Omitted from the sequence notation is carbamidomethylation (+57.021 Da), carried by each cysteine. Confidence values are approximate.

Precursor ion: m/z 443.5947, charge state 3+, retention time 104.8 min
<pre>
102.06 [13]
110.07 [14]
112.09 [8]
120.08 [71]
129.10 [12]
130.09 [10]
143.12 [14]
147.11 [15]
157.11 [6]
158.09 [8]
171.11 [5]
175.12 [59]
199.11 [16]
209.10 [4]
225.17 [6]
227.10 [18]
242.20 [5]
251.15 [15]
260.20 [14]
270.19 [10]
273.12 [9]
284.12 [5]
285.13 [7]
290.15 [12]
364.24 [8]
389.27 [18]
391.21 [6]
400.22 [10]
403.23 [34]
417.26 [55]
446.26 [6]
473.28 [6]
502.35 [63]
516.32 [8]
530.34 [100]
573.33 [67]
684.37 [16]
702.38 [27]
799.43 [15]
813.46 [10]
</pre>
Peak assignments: 102.06 is immonium E; 112.09 is immonium R-NH3; 120.08 is immonium F; 143.12 is int. GL-CO; 157.11 is y1-H2O; 158.09 is y1-NH3; 171.11 is int. GL; 175.12 is y1; 199.11 is int. PE-CO; 227.10 is int. PE; 242.20 is a2; 270.19 is b2; 273.12 is y2-NH3; 284.12 is int. PEG; 290.15 is y2; 389.27 is a3; 391.21 is y7-H2O^2; 400.22 is y7^2; 403.23 is y3; 417.26 is b3; 502.35 is a4; 516.32 is y4; 530.34 is b4; 573.33 is y5; 684.37 is y6-H2O; 702.38 is y6; 799.43 is y7; 813.46 is b7
Candidate sequences:
#1 RIFLPEGLLDR, 99%
Mods: none; Mass error: +0.8 ppm; Cleavages seen: 9 of 10; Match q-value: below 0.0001; Stretches of unproven order: R1-I2

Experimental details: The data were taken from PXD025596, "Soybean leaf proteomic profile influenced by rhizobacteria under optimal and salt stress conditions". The origin of the sample is Glycine max. The sample: material: leaf; setting: growth chamber, vermiculite; time: 28 days after planting. Protein digestion was performed with trypsin. Run on Q Exactive HF.